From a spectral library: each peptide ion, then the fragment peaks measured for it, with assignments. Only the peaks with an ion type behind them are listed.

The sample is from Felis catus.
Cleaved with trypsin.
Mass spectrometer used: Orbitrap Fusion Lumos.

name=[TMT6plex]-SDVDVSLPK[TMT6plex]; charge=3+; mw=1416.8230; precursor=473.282
169.097 3 (VS-H2O internal), 173.128 2 (SL-CO internal), 187.107 2 (VS internal), 201.123 2 (SL internal), 230.170 100 (whole tag), 237.167 20 (y2++), 289.207 3 (a1), 317.202 23 (b1)
376.275 77 (y1), 432.228 18 (b2), 455.317 10 (y2-H2O), 531.296 18 (b3), 586.411 2 (y3), 628.314 3 (b4-H2O), 646.322 76 (b4), 673.440 3 (y4)
717.399 3 (a5), 745.390 16 (b5), 804.425 5 (a6), 814.411 78 (b6-H2O), 832.421 21 (b6), 927.499 2 (b7-H2O)
Confidence: 99%

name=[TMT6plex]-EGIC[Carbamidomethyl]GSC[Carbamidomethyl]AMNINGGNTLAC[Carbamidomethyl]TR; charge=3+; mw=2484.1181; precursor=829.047
104.053 13 (immonium M), 133.042 16 (immonium C(cam)), 175.118 28 (y1), 230.169 58 (whole tag), 359.212 13 (b1), 416.233 23 (b2), 436.196 21 (y3), 507.233 31 (y4)
529.316 33 (b3), 620.316 19 (y5), 689.346 25 (b4), 711.327 14 (y13++), 746.370 37 (b5), 815.385 19 (b6-H2O), 833.401 18 (b6), 892.430 19 (y8)
949.447 53 (y9), 993.430 37 (b7), 1046.465 16 (b8-H2O), 1063.490 100 (y10), 1064.470 55 (b8), 1176.577 16 (y11), 1195.517 15 (b9), 1290.615 25 (y12)
1309.548 33 (b10)
Confidence: 99%

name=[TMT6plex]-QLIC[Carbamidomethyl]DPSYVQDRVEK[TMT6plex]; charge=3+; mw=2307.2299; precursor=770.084
101.070 3 (immonium Q), 136.075 7 (immonium Y), 230.169 40 (whole tag), 358.228 15 (b1), 376.275 15 (y1), 380.747 13 (y4++), 471.312 12 (b2), 584.395 8 (b3)
716.885 5 (y10-NH3++), 725.397 100 (y10++), 852.934 7 (b12++), 859.452 39 (b5), 862.926 9 (y12++), 919.464 8 (y13++), 966.988 6 (b14++), 976.004 12 (y14++)
986.545 8 (y6-NH3), 1449.783 7 (y10)
Confidence: 99%

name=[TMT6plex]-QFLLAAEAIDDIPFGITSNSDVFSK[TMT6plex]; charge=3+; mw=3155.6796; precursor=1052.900
102.055 7 (immonium E), 120.080 6 (immonium F), 157.133 8 (LA-CO internal), 185.128 12 (LA internal), 201.086 24 (AE internal), 217.133 31 (PF-CO internal), 230.170 24 (whole tag), 245.128 18 (PF internal)
272.123 17 (AAE internal), 272.160 7 (GIT internal), 302.149 49 (PFG internal), 330.233 5 (a1), 344.144 9 (IDD internal), 358.228 19 (b1), 376.275 27 (y1), 415.181 10 (AIDD internal)
415.233 10 (IPFG internal), 463.307 44 (y2), 505.296 26 (b2), 590.383 5 (a3), 610.375 65 (y3), 618.380 62 (b3), 709.443 38 (y4), 731.464 97 (b4)
802.501 100 (b5), 814.428 16 (y13++), 824.469 18 (y5), 873.537 71 (b6), 911.500 36 (y6), 974.588 6 (a7), 1002.579 71 (b7), 1025.542 25 (y7)
1073.617 74 (b8), 1112.575 44 (y8), 1186.700 17 (b9), 1213.623 59 (y9), 1301.724 11 (b10), 1326.704 6 (y10), 1383.723 19 (y11), 1416.752 64 (b11)
1529.836 9 (b12), 1610.815 5 (y13-NH3), 1627.848 44 (y13)
Confidence: 99%